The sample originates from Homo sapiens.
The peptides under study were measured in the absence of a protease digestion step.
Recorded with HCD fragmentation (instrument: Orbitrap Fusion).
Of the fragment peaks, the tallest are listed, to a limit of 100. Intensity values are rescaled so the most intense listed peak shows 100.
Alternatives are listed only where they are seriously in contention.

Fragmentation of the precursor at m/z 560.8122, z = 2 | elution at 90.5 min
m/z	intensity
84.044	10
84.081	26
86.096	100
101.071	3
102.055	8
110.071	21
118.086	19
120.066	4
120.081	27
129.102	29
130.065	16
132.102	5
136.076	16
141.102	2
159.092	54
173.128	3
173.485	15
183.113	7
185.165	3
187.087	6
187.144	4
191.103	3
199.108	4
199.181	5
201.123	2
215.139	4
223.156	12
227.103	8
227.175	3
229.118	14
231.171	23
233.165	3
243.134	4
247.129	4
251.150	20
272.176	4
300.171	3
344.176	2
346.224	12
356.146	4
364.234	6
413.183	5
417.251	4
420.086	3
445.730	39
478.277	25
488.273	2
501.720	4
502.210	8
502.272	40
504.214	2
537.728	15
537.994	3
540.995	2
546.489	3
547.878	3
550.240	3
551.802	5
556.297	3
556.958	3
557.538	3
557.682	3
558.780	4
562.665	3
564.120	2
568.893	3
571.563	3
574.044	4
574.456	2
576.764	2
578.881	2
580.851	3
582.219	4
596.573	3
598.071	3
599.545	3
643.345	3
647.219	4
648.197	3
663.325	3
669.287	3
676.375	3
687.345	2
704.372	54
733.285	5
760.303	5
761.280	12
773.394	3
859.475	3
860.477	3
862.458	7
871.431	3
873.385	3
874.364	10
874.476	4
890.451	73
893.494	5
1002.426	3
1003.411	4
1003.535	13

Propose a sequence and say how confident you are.
HLLNPEWLV
Conf.: 0.99

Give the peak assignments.
84.044: imm(E-H2O)
86.096: imm(L/I)
102.055: imm(E)
110.071: imm(H)
118.086: y1
159.092: imm(W)
199.108: internal-PE-CO
199.181: internal-LL-CO
223.156: a2
227.103: internal-PE
227.175: internal-LL
231.171: y2
251.150: b2
272.176: internal-WL-CO
300.171: internal-WL
344.176: b6-NH3²⁺
346.224: b3-H2O
364.234: b3
413.183: internal-PEW
417.251: y3
445.730: b7²⁺
478.277: b4
502.272: b8²⁺
551.802: parent-H2O²⁺
643.345: y5
676.375: a6
687.345: b6-NH3
704.372: b6
862.458: a7
890.451: b7
1003.535: b8

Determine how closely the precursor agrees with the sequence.
The mass error is +1.9 ppm, as the calculated m/z is 560.8111.

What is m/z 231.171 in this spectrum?
The peak at m/z 231.171 is y2: the last 2 residues (LV), charge 1+.

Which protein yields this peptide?
Clathrin heavy chain 2 (CLTCL1, P53675), residues 644 to 652; the same sequence is also encoded elsewhere (other genes: 1).